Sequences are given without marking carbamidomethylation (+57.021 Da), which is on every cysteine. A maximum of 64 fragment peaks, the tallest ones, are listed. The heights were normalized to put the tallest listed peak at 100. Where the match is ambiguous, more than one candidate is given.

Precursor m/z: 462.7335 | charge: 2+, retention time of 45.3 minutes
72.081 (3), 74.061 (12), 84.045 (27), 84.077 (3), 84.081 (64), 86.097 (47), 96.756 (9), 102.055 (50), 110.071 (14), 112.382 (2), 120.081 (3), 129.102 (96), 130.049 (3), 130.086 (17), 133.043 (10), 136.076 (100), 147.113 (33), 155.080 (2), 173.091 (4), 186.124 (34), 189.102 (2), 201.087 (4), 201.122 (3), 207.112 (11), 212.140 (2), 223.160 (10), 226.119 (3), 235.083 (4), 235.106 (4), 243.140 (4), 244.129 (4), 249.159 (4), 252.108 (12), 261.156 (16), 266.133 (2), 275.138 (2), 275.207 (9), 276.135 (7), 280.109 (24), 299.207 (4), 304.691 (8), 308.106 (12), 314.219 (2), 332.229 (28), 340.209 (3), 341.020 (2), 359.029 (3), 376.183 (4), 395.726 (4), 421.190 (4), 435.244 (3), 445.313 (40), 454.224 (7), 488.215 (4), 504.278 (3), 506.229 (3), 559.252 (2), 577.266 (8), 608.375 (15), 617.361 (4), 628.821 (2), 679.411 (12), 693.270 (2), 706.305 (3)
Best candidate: CFLKDNK
Reliability: 98%
Mods: only the fixed ones; Formula: C40H65N11O12S; Bond coverage: 5 of 6; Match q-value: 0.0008; Measured neutral mass: 923.452 Da; Order not fixed by the main ion series: C1-F2
Identified fragments:
mz,ion
84.081,immonium K-NH3
86.097,immonium L/I
120.081,immonium F
129.102,y1-H2O
130.086,y1-NH3
133.043,a1
147.113,y1
244.129,y2-NH3
261.156,y2
280.109,a2
308.106,b2
376.183,y3
421.190,b3
454.224,precursor-NH3++
504.278,y4
617.361,y5
Likely also present: M[Oxidation]KETAEAYLGKK, 3+, precursor 462.24. Ions: y2 275.207, y3 332.229, y4 445.313, b4 506.229, b5 577.266, y5 608.375, y6 679.411, b6 706.305

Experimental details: The sample under study is from Trichoplax sp. H2. Sample details: material: whole animals. The protease here was trypsin. Measured on Q Exactive (HCD).